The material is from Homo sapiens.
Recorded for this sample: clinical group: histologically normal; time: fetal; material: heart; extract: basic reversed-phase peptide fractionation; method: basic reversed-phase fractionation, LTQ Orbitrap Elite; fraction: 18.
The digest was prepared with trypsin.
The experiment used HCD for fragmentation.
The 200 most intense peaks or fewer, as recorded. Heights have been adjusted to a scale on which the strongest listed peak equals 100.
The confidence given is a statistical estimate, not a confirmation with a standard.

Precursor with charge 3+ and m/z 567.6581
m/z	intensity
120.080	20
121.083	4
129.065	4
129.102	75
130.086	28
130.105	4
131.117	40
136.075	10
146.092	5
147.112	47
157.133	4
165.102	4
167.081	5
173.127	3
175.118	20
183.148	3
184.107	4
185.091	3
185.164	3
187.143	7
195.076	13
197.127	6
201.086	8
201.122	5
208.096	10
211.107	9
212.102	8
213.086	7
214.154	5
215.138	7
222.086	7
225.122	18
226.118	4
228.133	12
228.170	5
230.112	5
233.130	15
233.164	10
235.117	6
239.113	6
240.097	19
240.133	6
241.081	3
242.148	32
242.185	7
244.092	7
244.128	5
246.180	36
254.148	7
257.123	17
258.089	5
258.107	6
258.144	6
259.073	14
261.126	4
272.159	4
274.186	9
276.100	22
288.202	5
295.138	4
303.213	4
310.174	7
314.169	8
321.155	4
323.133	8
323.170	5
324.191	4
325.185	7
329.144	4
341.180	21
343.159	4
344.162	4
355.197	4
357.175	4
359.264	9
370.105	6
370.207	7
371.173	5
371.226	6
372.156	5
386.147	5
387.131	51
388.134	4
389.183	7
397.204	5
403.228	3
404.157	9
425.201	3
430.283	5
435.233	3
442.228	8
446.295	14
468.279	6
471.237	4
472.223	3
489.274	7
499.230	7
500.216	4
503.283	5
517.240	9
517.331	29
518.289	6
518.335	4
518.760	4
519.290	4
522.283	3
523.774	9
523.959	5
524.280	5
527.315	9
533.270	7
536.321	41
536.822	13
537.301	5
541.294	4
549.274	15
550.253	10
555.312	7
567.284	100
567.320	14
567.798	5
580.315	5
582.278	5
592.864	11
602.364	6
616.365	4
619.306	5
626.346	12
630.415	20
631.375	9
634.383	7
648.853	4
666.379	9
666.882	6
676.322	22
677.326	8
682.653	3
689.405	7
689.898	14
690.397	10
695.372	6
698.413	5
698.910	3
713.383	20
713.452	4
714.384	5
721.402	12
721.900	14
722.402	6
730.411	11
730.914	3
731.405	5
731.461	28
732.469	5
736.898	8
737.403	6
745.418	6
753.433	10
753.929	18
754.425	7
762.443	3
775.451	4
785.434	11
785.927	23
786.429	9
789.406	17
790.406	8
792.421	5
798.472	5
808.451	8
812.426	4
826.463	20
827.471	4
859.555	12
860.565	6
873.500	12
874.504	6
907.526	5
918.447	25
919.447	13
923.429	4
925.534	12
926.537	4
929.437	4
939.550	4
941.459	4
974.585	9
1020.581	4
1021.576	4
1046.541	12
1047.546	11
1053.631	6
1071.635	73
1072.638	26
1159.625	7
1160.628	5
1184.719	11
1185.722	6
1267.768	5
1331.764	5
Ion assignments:
ion	m/z
y1	147.11
y2	246.18
y3	359.26
y4	446.30
y5	517.33
y6	630.42
y7	731.46
y8	859.56
y8(2+)	430.28
y9	974.59
y10	1071.64
y10(2+)	536.32
y11	1184.72
y11(2+)	592.86
y12	1331.76
y12(2+)	666.38
y13(2+)	730.41
b2	242.15
b3	370.21
b4	517.24
y1-H2O	129.10
y1-NH3	130.09
y2-H2O	228.17
y4-NH3(2+)	215.14
y7-H2O	713.45
y10-H2O	1053.63
y10-H2O(2+)	527.32
y12-CH4SO(2+)	634.38
y13-CH4SO(2+)	698.41
y13-H2O(2+)	721.40
y13-NH3(2+)	721.90
y14-H2O(2+)	785.43
y14-NH3(2+)	785.93
b2-NH3	225.12
b4-H2O	499.23
b4-NH3	500.22
a2	214.15
int(IAS-H2O)	254.15
int(IAS)	272.16
int(PDK)	341.18
int(ASLV)	371.23
int(QM[Oxidation]L)	389.18
int(QQM[Oxidation])	404.16
int(PDKT)	442.23
int(PDKTI)	555.31
int(PDKTIA)	626.35
y1-H2O isotope	130.11
y5 isotope	518.34
y10(2+) isotope	536.82
y12(2+) isotope	666.88
y13-CH4SO(2+) isotope	698.91
y13-NH3(2+) isotope	722.40
y13(2+) isotope	730.91
y7 isotope	732.47
y14-NH3(2+) isotope	786.43
y8 isotope	860.57
y10 isotope	1072.64
y11 isotope	1185.72
Hits:
  IQQM[Oxidation]LPDKTIASLVK: 99%
Mods: oxidation on M4; Elemental formula: C75H133N19O23S; Calculated monoisotopic mass: 1699.9542 Da; Intensity explained: 41%; Protein match: REST corepressor 3 (RCOR3, Q9P2K3); Location: 111-125; Taxon: Homo sapiens; Precursor neutral mass: 1699.952 Da; Order taken from the database: I1-Q2